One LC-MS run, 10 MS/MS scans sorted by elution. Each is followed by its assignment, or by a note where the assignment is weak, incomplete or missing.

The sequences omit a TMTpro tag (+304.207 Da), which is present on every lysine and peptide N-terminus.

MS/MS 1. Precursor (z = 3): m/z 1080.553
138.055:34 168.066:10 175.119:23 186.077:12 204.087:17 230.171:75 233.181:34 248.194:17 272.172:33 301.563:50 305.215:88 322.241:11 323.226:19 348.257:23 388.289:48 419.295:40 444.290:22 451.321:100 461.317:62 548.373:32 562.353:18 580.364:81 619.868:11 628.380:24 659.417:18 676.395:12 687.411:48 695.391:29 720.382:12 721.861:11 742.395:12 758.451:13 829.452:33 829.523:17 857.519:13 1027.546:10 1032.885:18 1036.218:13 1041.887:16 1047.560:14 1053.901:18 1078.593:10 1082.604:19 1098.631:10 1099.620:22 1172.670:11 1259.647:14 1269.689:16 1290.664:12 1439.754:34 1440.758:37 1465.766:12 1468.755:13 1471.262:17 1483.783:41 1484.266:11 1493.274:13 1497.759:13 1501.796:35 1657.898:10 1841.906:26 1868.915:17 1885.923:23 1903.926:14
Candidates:
#1 RPEAVQNTS[Phospho]VDASEDQKDEK via the M+1 peak (confidence 0.80)
#2 RPEAVQNT[Phospho]SVDASEDQKDEK via the M+1 peak (confidence 0.20)
Positional isomers that this scan does not fully resolve.
Fragment annotation for the first candidate: 305.215: intact tag, 451.321: y_1, 461.317: b_1, 562.353: y_2-H2O, 580.364: y_2, 619.868: y_5-NH3 2+, 628.380: y_5 2+, 659.417: a_3, 676.395: int. DQK, 687.411: b_3, 695.391: y_3, 742.395: b_11-H3PO4 2+, 758.451: b_4, 829.452: y_9 2+, 829.523: a_5, 857.519: b_5, 1047.560: parent-H3PO4 3+, 1082.604: b_7-NH3, 1099.620: b_7, 1269.689: b_9-H3PO4, 1483.783: b_11-H3PO4, 1657.898: y_9, 1885.923: b_15-H3PO4

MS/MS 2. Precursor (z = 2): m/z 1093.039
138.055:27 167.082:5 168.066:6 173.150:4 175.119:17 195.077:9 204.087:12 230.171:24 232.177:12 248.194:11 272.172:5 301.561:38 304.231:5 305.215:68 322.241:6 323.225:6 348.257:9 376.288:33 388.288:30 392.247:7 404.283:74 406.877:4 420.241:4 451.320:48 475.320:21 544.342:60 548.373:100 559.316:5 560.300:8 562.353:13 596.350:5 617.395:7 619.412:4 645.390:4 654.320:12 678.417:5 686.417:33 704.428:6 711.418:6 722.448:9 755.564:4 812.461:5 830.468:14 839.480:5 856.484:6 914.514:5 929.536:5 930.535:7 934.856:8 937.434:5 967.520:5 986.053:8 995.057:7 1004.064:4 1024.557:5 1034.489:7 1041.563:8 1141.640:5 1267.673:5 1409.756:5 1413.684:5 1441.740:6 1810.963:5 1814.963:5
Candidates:
#1 VASPS[Phospho]QGQVGSSS[Phospho]PK via the M+1 peak (confidence 0.60)
#2 VAS[Phospho]PSQGQVGSSS[Phospho]PK via the M+1 peak (confidence 0.15)
#3 VASPS[Phospho]QGQVGS[Phospho]SSPK via the M+1 peak (confidence 0.10)
Positional isomers that this scan does not fully resolve.
Protein match: Plakophilin-4 (Pkp4, Q68FH0)
Fragment annotation for the first candidate: 305.215: intact tag, 376.288: a_1, 404.283: b_1, 451.320: y_1, 475.320: b_2, 544.342: b_3-H2O, 548.373: y_2, 562.353: b_3, 617.395: y_3-H3PO4, 704.428: y_4-H3PO4, 856.484: b_6-H3PO4, 937.434: b_6-NH3, 1041.563: b_8-H3PO4

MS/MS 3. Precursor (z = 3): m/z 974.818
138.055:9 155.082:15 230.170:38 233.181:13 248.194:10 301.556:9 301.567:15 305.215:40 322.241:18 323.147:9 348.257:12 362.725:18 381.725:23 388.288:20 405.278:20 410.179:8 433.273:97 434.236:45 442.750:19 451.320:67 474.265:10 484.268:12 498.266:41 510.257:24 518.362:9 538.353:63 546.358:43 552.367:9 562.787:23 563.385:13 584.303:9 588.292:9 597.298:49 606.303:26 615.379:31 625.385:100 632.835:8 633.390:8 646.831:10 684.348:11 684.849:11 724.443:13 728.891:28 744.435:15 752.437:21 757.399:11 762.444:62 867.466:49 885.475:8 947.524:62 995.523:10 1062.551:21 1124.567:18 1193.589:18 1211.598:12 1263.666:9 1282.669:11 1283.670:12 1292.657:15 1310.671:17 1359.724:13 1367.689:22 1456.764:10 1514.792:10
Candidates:
#1 QLS[Phospho]HDQESVGPPSLDGQHSSK via the M+1 peak (confidence 0.98)
Modifications: phosphorylation on S3
Cleavages seen: 11 of 20
Protein match: Rho GTPase-activating protein 21 (Arhgap21, Q6DFV3)
Fragment annotation: 155.082: int. GP, 305.215: intact tag, 323.147: int. GQH, 381.725: y_4 2+, 405.278: a_1, 410.179: int. GQHS, 433.273: b_1, 434.236: b_5-H3PO4 2+, 451.320: y_1, 474.265: y_6 2+, 498.266: b_6-H3PO4 2+, 510.257: int. PPSLD, 518.362: a_2, 538.353: y_2, 546.358: b_2, 562.787: b_7-H3PO4 2+, 606.303: b_8-H3PO4 2+, 615.379: b_3-H3PO4, 625.385: y_3, 684.348: b_10-H3PO4 2+, 684.849: b_10-H3PO4 2+ M+1, 728.891: y_11 2+, 744.435: y_4-H2O, 752.437: b_4-H3PO4, 757.399: y_12 2+, 762.444: y_4, 867.466: b_5-H3PO4, 947.524: y_6, 995.523: b_6-H3PO4, 1062.551: y_7, 1124.567: b_7-H3PO4, 1211.598: b_8-H3PO4, 1310.671: b_9-H3PO4, 1359.724: y_10, 1367.689: b_10-H3PO4, 1456.764: y_11

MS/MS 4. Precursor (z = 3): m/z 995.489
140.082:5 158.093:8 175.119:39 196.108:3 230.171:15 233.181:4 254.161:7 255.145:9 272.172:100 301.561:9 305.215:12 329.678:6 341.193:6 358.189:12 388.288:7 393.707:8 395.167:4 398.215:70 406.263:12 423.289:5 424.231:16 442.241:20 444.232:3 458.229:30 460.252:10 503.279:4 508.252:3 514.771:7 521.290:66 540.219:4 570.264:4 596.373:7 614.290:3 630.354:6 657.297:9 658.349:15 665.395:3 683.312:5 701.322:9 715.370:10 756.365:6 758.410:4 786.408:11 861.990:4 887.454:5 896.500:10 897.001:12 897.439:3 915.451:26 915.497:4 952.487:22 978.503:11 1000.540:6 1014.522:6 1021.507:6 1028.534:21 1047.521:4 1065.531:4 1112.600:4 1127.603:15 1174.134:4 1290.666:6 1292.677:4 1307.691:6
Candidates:
#1 TDHGAEIVYKS[Phospho]PVVSGDTS[Phospho]PR via the M+1 peak (confidence 0.98)
Modifications: phosphorylation on S11 and phosphorylation on S19
Cleavages seen: 13 of 20
Protein match: Microtubule-associated protein tau (Mapt, P10637)
Fragment annotation: 158.093: y_1-NH3, 175.119: y_1, 254.161: y_2-H2O, 255.145: y_2-NH3, 272.172: y_2, 305.215: intact tag, 329.678: b_3 2+, 341.193: y_3-H3PO4, 358.189: b_4 2+, 393.707: b_5 2+, 395.167: int. HGAE, 406.263: b_1, 442.241: y_4-H3PO4, 458.229: b_6 2+, 503.279: b_2-H2O, 514.771: b_7 2+, 521.290: b_2, 540.219: y_4, 596.373: int. YK, 614.290: y_6-H3PO4, 630.354: a_3, 658.349: b_3, 701.322: y_7-H3PO4, 715.370: b_4, 758.410: a_5, 786.408: b_5, 861.990: b_10 2+, 887.454: a_6, 896.500: b_11-H3PO4 2+, 897.001: b_11-H3PO4 2+ M+1, 897.439: b_6-H2O, 915.451: b_6, 1000.540: a_7, 1028.534: b_7, 1127.603: b_8, 1290.666: b_9

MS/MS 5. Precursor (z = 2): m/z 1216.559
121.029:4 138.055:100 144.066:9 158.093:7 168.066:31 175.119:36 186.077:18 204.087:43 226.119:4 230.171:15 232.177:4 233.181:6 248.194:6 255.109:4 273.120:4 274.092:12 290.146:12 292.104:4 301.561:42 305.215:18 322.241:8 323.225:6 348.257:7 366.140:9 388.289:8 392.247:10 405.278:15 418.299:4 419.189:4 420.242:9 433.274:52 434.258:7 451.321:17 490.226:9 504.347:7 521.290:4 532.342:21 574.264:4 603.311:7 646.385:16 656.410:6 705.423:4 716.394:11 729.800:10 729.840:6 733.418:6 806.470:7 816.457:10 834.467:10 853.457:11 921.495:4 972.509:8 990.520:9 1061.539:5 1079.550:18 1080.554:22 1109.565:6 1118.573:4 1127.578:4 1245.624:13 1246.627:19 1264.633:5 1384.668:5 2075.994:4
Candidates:
#1 QVNSTSS[Phospho]PS[Phospho]PEHLLAEDR via the M+1 peak (confidence 0.90)
Modifications: phosphorylation on S7 and phosphorylation on S9
Cleavages seen: 14 of 17
Protein match: Uracil phosphoribosyltransferase homolog (Uprt, B1AVZ0)
Fragment annotation: 158.093: y_1-NH3, 175.119: y_1, 273.120: y_2-NH3, 290.146: y_2, 305.215: intact tag, 405.278: a_1, 419.189: y_3, 433.274: b_1, 490.226: y_4, 504.347: a_2, 532.342: b_2, 603.311: y_5, 646.385: b_3, 705.423: a_4, 716.394: y_6, 733.418: b_4, 806.470: a_5, 816.457: b_5-H2O, 834.467: b_5, 853.457: y_7, 921.495: b_6, 990.520: b_7-H3PO4, 1061.539: y_9-H2O, 1079.550: y_9, 1080.554: y_9 M+1, 1245.624: y_11-H3PO4, 1246.627: y_11-H3PO4 M+1

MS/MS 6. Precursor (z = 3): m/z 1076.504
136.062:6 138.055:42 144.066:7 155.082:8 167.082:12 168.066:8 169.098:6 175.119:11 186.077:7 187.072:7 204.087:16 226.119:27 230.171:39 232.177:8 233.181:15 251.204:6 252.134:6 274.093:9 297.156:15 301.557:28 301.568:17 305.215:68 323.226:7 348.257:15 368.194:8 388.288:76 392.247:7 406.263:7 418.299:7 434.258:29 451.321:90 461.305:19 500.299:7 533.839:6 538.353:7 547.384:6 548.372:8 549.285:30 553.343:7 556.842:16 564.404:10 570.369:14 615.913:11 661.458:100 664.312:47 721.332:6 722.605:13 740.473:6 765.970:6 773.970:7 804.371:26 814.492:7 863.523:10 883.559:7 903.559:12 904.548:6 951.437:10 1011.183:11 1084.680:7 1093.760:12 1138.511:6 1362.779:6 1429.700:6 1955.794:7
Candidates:
#1 EDDGT[Phospho]FGEYS[Phospho]DAEDHKPLK via the M+2 peak (confidence 0.45)
#2 EDDGT[Phospho]FGEY[Phospho]SDAEDHKPLK via the M+2 peak (confidence 0.45)
#3 EDDGTFGEY[Phospho]S[Phospho]DAEDHKPLK via the M+2 peak (confidence 0.05)
Positional isomers that this scan does not fully resolve.
Protein match: Neuronal cell adhesion molecule (Nrcam, Q810U4)
Fragment annotation for the first candidate: 305.215: intact tag, 406.263: a_1, 434.258: b_1, 451.321: y_1, 547.384: y_4 2+, 549.285: b_2, 564.404: y_2, 615.913: y_5 2+, 661.458: y_3, 664.312: b_3, 721.332: b_4, 804.371: b_5-H3PO4, 951.437: b_6-H3PO4, 1093.760: y_4

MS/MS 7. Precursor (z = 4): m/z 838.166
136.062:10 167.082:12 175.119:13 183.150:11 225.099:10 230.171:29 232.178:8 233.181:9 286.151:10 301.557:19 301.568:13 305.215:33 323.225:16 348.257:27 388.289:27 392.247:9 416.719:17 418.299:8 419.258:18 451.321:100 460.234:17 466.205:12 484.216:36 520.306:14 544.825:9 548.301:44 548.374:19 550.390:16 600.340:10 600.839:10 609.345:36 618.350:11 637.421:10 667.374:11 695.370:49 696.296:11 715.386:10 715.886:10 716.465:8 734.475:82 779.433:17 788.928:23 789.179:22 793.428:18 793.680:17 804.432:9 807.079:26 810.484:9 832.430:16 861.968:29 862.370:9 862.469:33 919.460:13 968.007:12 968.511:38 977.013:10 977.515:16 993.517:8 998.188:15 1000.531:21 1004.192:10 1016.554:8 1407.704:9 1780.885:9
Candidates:
#1 NEFHSPIGLTRPS[Phospho]PDERES[Phospho]PSVK via the M+2 peak (confidence 0.90)
#2 NEFHSPIGLT[Phospho]RPSPDERES[Phospho]PSVK via the M+2 peak (confidence 0.05)
Positional isomers that this scan does not fully resolve.
Modifications: phosphorylation on S13 and phosphorylation on S19
Cleavages seen: 9 of 22
Protein match: Myocyte-specific enhancer factor 2C (Mef2c, Q8CFN5)
Fragment annotation for the first candidate: 225.099: int. HS, 286.151: int. ER, 305.215: intact tag, 416.719: b_4 2+, 419.258: b_1, 451.321: y_1, 460.234: b_5 2+, 520.306: a_2, 544.825: y_7-H3PO4 2+, 548.301: b_2, 550.390: y_2, 609.345: y_8-H3PO4 2+, 637.421: y_3, 667.374: a_3, 695.370: b_3, 715.386: y_10-H3PO4 2+, 715.886: y_10-H3PO4 2+ M+1, 716.465: y_4-H2O, 734.475: y_4, 804.432: a_4, 832.430: b_4, 861.968: b_13-H3PO4 2+, 862.469: b_13-H3PO4 2+ M+1, 919.460: b_5, 968.007: b_15-H3PO4 2+, 968.511: b_15-H3PO4 2+ M+1

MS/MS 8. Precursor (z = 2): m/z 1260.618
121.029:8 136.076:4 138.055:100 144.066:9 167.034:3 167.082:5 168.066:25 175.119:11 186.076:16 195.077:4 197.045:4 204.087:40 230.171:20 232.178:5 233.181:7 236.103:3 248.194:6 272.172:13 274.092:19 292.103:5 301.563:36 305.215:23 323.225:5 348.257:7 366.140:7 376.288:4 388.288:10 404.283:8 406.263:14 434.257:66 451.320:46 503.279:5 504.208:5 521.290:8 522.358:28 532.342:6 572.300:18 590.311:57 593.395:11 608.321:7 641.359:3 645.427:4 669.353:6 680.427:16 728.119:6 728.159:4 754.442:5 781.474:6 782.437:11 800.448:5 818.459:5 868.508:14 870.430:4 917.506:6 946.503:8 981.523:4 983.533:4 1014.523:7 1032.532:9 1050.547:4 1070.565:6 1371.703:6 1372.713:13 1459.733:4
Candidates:
#1 ESSPLYS[Phospho]PGFSDSTSAAK via the M+1 peak (confidence 0.99)
Modifications: phosphorylation on S7
Cleavages seen: 14 of 17
Protein match: Microtubule-associated protein 1B (Map1b, P14873)
Fragment annotation: 136.076: immonium Y, 305.215: intact tag, 406.263: a_1, 434.257: b_1, 451.320: y_1, 503.279: b_2-H2O, 504.208: int. PGFSD, 521.290: b_2, 522.358: y_2, 590.311: b_3-H2O, 593.395: y_3, 608.321: b_3, 680.427: y_4, 781.474: y_5, 800.448: b_5-H2O, 818.459: b_5, 868.508: y_6, 981.523: b_6, 983.533: y_7, 1050.547: b_7-H3PO4, 1070.565: y_8, 1371.703: y_11, 1372.713: y_11 M+1

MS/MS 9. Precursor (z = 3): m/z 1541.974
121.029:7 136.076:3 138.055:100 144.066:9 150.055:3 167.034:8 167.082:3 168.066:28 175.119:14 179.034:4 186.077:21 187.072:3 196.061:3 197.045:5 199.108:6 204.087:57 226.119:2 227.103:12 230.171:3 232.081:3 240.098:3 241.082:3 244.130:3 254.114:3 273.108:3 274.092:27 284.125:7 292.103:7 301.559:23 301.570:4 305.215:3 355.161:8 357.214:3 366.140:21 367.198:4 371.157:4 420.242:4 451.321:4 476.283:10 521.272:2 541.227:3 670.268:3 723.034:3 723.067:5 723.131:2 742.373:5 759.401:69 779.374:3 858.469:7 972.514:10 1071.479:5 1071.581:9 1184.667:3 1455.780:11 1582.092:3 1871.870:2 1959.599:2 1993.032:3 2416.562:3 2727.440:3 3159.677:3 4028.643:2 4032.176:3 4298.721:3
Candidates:
#1 DETEYEYS[Phospho]GS[Phospho]EEEEEEVPEQEGEPSSIVNVPGESTLR via the M+1 peak (confidence 0.20)
#2 DETEYEY[Phospho]S[Phospho]GSEEEEEEVPEQEGEPSSIVNVPGESTLR via the M+1 peak (confidence 0.20)
#3 DETEYEY[Phospho]SGS[Phospho]EEEEEEVPEQEGEPSSIVNVPGESTLR via the M+1 peak (confidence 0.20)
#4 DETEYEY[Phospho]S[Phospho]GSEEEEEEVPEQ[Deamidated]EGEPSSIVNVPGESTLR (confidence 0.20)
Fragment annotation for the first candidate: 136.076: immonium Y, 175.119: y_1, 284.125: int. GEP, 305.215: intact tag, 355.161: int. PEQ, 371.157: int. GEPS, 420.242: b_1, 476.283: y_4, 541.227: int. PEQEG, 670.268: int. PEQEGE, 742.373: y_7-NH3, 759.401: y_7, 779.374: b_4, 858.469: y_8, 972.514: y_9, 1071.479: b_6, 1071.581: y_10, 1184.667: y_11, 1455.780: y_14

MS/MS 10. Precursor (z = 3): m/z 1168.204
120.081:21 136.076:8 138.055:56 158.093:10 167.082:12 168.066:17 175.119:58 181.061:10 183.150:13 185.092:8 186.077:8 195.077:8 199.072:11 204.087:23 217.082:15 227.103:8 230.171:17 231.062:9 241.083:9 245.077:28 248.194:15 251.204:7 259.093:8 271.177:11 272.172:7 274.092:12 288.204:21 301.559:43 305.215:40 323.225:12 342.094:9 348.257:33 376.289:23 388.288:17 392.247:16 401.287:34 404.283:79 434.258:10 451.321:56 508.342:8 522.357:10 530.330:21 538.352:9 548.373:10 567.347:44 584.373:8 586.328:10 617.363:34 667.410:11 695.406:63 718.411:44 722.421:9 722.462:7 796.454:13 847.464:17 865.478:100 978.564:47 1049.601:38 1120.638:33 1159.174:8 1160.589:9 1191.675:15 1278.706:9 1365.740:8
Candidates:
#1 VYQTS[Phospho]PTDEDEEDDESSAAALFTSELLR (confidence 0.85)
Modifications: phosphorylation on S5
Cleavages seen: 17 of 27
Protein match: Traf2 and NCK-interacting protein kinase (Tnik, P83510)
Fragment annotation: 120.081: immonium F, 136.076: immonium Y, 158.093: y_1-NH3, 175.119: y_1, 199.072: int. TD-H2O, 217.082: int. TD, 231.062: int. DD, 241.083: int. EE-H2O, 245.077: int. DE, 259.093: int. EE, 271.177: y_2-NH3, 288.204: y_2, 305.215: intact tag, 376.289: a_1, 401.287: y_3, 404.283: b_1, 530.330: y_4, 567.347: b_2, 617.363: y_5, 667.410: a_3, 695.406: b_3, 718.411: y_6, 796.454: b_4, 847.464: y_7-H2O, 865.478: y_7, 978.564: y_8, 1049.601: y_9, 1120.638: y_10, 1191.675: y_11, 1278.706: y_12, 1365.740: y_13

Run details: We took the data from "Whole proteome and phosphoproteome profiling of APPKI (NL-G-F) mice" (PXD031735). Sample origin: Mus musculus. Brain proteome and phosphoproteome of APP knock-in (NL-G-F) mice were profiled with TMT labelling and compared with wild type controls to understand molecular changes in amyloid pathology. Sample conditions: material: brain. The protease used was trypsin. The spectra come from Q Exactive HF, and fragmentation was by HCD.